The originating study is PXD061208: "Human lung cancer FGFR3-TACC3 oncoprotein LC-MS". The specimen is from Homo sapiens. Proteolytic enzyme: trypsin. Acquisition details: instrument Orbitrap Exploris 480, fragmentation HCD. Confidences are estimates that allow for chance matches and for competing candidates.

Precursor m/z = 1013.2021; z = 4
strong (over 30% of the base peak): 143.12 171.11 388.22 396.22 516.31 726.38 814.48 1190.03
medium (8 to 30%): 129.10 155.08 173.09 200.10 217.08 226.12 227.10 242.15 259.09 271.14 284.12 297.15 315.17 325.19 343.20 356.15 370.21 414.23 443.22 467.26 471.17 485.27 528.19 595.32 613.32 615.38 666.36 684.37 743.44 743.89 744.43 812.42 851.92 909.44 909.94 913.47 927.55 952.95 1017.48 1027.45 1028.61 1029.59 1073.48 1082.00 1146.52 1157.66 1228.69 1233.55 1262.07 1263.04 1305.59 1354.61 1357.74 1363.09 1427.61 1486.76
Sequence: AVATAAQAQTGPEEDSGSSEEESDSEEEAETLAQVKPSGK
Reliability: almost certain, 99%
Calculated monoisotopic mass: 4048.7993 Da | Precursor mass error: -4.9 ppm | Intensity explained: 90% | Backbone bonds with an ion: 33 of 39 | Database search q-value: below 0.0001 | Residues the ladder does not order: A1-V2, P12-E13, S25-E26, P37-K40
Assigned peaks:
129.10	y1-H2O
143.12	a2
155.08	int(GP)
171.11	b2
173.09	int(AT)
200.10	int(AQ)
217.08	int(SE)
227.10	int(PE)
242.15	b3
259.09	int(EE)
271.14	int(AAQ)
284.12	int(GPE)
315.17	int(ATAA)
325.19	b4-H2O
343.20	b4
356.15	int(PEE)
370.21	y4-H2O
388.22	y4
396.22	b5-H2O
414.23	b5
467.26	b6-H2O
471.17	int(PEED)
485.27	b6
516.31	y5
595.32	b7-H2O
613.32	b7
615.38	y6
666.36	b8-H2O
684.37	b8
743.44	y7
743.89	y14++
812.42	b9
814.48	y8
851.92	y16++
909.44	y17++
909.94	y17++ iso1
913.47	b10
927.55	y9
952.95	y18++
1017.48	y19++
1027.45	y29+++
1028.61	y10
1073.48	y20-NH3++
1082.00	y20++
1146.52	y21++
1157.66	y11
1190.03	y22++
1228.69	y12
1233.55	y23++
1262.07	y24++
1305.59	y25++
1357.74	y13
1363.09	y26++
1427.61	y27++
1486.76	y14